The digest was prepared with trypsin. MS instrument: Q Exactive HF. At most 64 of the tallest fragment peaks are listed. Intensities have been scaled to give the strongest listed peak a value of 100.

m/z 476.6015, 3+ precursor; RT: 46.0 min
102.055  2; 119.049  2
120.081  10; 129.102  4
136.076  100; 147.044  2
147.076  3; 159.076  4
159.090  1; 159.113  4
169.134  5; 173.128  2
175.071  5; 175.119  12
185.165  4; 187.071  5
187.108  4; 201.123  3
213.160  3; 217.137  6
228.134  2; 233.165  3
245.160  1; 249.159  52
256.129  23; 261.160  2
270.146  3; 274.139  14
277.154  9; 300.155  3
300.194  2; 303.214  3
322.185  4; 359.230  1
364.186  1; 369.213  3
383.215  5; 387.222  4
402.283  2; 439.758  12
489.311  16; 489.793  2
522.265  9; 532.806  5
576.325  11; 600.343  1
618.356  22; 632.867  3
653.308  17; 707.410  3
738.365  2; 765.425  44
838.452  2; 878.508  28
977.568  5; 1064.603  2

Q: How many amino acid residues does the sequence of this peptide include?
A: The peptide is 12 residues long.

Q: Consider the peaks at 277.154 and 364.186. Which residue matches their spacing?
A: Gap 87.032: serine (S), residue mass 87.032.

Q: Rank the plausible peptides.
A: YLSSVLFESVKR
Certainty: 0.99

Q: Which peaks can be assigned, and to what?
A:
imm. E	102.055
imm. F	120.081
imm. Y	136.076
internal-SS-CO	147.076
internal-SV-CO	159.113
internal-LS-CO	173.128
internal-SS	175.071
y1	175.119
internal-VL-CO	185.165
internal-SV	187.108
internal-LS	201.123
internal-VL	213.160
internal-LF-CO	233.165
y4(2+)	245.160
a2	249.159
internal-SSV-H2O	256.129
internal-LF	261.160
internal-SSV	274.139
b2	277.154
internal-SVL	300.194
y2	303.214
b3	364.186
y6(2+)	383.215
internal-LSSV	387.222
y3	402.283
y7(2+)	439.758
y4	489.311
y9(2+)	532.806
y10(2+)	576.325
y5-H2O	600.343
y5	618.356
y11(2+)	632.867
y6	765.425
y7	878.508
y8	977.568
y9	1064.603

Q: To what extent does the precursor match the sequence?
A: The calculated value is m/z 476.6013, and the resulting error is +0.5 ppm.

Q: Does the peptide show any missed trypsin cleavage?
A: 1, on the C-terminal side of K11.